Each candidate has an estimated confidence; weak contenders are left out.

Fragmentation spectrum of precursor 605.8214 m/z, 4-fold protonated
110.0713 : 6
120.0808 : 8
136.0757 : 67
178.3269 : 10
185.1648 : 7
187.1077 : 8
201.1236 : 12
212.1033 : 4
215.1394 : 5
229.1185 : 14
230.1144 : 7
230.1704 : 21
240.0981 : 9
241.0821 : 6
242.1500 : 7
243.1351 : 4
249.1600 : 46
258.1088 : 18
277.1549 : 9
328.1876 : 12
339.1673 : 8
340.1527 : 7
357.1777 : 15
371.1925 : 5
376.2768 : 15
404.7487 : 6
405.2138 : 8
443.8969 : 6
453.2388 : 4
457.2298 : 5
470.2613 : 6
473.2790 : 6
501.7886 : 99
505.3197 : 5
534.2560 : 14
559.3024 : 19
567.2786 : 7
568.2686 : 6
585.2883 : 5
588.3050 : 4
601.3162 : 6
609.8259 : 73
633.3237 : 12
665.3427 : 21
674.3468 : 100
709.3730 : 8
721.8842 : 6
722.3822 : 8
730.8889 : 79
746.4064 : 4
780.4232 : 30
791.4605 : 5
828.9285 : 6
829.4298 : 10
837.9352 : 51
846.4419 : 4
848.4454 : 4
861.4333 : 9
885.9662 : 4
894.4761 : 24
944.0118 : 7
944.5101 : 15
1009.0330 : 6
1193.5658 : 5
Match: YLQEVIDVLETDGHFREK[TMT6plex] (0.99)
PTMs: a TMT 6/10/11-plex tag on K18
Theoretical neutral mass: 2419.2586 Da
Error: -0.9 ppm
Explained intensity: 90%
Bonds covered: 15 of 17
Protein: Nucleobindin-1 (NUCB1, Q02818)
Protein positions: 54-71
Protein's organism: Homo sapiens
Precursor neutral mass: 2419.256 Da
Order taken from the database: Y1-L2, F15-R16
Ion assignments:
110.0713,H immonium
120.0808,F immonium
136.0757,Y immonium
201.1236,int EV-CO
215.1394,int LE-CO
229.1185,int EV
230.1144,int QE-CO
230.1704,intact tag
240.0981,int QE-H2O
242.1500,int LQ
243.1351,int LE
249.1600,a2
258.1088,int QE
277.1549,b2
328.1876,int VID
339.1673,int QEV-H2O
357.1777,int QEV
371.1925,int LQE
376.2768,y1
404.7487,y4++
405.2138,b3
457.2298,int EVID
470.2613,int LQEV
473.2790,y5++
501.7886,y6++
505.3197,y2
534.2560,b4
559.3024,y7++
601.3162,parent-H2O++++
609.8259,y8++
633.3237,b5
665.3427,y9-H2O++
674.3468,y9++
721.8842,y10-H2O++
722.3822,y10-NH3++
730.8889,y10++
746.4064,b6
780.4232,y11++
791.4605,y4-NH3
828.9285,y12-H2O++
829.4298,y12-NH3++
837.9352,y12++
861.4333,b7
885.9662,y13-NH3++
894.4761,y13++
944.0118,y14++
944.5101,y14++ isotope

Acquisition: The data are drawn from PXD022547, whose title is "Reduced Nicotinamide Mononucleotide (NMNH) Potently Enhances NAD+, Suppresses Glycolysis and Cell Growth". The sample under study is from Homo sapiens. The sample: material: cultured cells. The peptides come from proteins digested with trypsin. Instrument: Orbitrap Fusion Lumos, HCD.